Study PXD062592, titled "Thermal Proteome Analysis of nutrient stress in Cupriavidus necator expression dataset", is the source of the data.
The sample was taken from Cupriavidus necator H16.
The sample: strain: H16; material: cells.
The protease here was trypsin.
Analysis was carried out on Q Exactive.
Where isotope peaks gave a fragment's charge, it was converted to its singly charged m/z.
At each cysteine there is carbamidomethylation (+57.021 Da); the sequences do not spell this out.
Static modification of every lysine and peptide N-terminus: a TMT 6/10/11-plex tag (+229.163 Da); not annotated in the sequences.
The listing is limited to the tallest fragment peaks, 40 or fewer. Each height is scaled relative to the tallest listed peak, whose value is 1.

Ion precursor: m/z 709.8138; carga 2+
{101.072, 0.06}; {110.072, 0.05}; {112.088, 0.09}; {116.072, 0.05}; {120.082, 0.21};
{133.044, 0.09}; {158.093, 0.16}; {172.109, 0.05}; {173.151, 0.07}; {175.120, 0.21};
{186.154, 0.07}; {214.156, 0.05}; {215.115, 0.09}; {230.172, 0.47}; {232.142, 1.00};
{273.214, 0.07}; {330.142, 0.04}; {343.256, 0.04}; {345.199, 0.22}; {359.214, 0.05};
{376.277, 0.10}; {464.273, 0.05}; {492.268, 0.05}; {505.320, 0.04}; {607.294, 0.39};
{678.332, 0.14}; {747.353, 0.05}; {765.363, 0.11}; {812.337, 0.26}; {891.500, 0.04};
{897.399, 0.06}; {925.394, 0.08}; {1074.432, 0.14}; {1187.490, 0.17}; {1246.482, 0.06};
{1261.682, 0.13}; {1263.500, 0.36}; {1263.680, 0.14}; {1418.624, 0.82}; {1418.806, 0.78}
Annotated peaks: 175.120 y1; 232.142 y2; 812.337 y7; 1074.432 y9; 345.199 b1; 492.268 b2; 607.294 b3; 678.332 b4; 765.363 b5; 925.394 b6; 1187.490 b8; 158.093 y1-NH3; 215.115 y2-NH3; 330.142 y3-NH3; 747.353 b5-H2O; 464.273 a2; 897.399 a6; 1418.624 p; 112.088 Imm-R-NH3; 120.082 Imm-F; 133.044 Imm-C(cam); 230.172 tag ion
Peptide: DFDASCFDGR
Estimated probability: 99%
Other candidates: -
PTMs: only the fixed ones
Elemental formula: C57[13C]4H88N15[15N]O21S
Error: -0.3 ppm
Intensity explained: 69%
Bond coverage: 8 of 9
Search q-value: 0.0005
Protein: Amidophosphoribosyltransferase (purF, Q0K8I2)
Precursor neutral mass: 1417.613 Da
Order not fixed by the main ion series: F7-D8